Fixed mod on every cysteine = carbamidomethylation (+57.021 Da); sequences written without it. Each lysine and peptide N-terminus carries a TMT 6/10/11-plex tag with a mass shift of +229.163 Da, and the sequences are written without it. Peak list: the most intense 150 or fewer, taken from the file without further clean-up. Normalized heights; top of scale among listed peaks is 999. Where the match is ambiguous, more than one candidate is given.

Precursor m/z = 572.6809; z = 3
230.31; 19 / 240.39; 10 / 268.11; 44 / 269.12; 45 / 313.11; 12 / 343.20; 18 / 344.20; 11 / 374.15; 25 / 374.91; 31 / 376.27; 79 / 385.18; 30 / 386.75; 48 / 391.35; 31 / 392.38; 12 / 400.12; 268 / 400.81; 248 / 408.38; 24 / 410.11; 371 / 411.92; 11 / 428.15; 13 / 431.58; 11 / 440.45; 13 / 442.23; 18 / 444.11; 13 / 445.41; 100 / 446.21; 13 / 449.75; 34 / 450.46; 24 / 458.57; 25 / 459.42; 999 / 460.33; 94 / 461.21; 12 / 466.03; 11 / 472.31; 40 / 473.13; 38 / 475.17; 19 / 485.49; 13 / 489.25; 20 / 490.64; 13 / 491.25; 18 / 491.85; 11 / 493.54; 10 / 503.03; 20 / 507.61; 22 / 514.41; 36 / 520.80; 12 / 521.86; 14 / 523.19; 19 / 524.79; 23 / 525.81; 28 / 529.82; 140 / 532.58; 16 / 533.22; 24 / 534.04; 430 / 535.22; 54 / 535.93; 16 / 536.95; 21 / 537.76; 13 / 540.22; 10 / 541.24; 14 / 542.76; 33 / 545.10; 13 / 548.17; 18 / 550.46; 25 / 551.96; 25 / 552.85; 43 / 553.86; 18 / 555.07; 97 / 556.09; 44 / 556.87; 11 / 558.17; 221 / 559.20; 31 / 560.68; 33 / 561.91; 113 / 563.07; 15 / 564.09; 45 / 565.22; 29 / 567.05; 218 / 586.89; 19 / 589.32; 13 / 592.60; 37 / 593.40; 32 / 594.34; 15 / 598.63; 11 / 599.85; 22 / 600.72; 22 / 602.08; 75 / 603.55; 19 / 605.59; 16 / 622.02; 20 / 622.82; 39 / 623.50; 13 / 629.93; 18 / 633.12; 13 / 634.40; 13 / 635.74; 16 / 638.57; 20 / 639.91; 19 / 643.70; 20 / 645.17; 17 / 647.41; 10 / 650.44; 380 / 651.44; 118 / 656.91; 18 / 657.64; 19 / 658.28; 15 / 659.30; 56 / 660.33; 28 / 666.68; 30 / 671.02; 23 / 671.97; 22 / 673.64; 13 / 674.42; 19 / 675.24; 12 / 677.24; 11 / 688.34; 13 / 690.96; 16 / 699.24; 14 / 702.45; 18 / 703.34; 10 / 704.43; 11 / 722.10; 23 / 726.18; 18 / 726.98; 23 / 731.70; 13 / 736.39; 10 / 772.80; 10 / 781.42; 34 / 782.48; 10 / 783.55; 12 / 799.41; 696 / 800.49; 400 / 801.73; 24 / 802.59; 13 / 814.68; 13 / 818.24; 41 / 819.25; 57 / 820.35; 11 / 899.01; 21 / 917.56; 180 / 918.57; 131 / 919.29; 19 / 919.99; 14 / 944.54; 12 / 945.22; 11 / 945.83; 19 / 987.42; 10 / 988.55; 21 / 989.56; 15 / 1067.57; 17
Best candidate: LPPIPAVPTSEPLR
How sure: firm, 99%
Calculated monoisotopic mass: 1715.0184 Da
Backbone bonds with an ion: 6 of 13
Peaks accounted for:
385.18: y3
400.12: y7(2+)
449.75: y8(2+)
459.42: b7(2+)
514.41: y4
534.04: y10(2+)
558.17: b9(2+)
567.05: precursor-H2O(3+)
650.44: b4
651.44: b4 M+1
799.41: y7
800.49: y7 M+1
917.56: b7
918.57: b7 M+1

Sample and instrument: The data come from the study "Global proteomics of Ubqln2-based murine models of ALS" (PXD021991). The study covers Homo sapiens and Mus musculus. Urea lysis, reduction/alkylation, methanol-chloroform precipitation, LysC/trypsin digestion, TMT10-plex labelling, basic-pH reversed-phase fractionation (12 fractions), nanoLC C18 with SPS-MS3 on an Orbitrap Fusion. The sample: material: hippocampus; tmt channels: Ubqln2 knockout and wild type littermates mixed; method: TMT10-plex SPS-MS3, Orbitrap Fusion; fraction: 2. Enzyme used for proteolysis: trypsin. Fragmentation: CID. Fragments were measured at unit resolution, so match them within 0.5 m/z.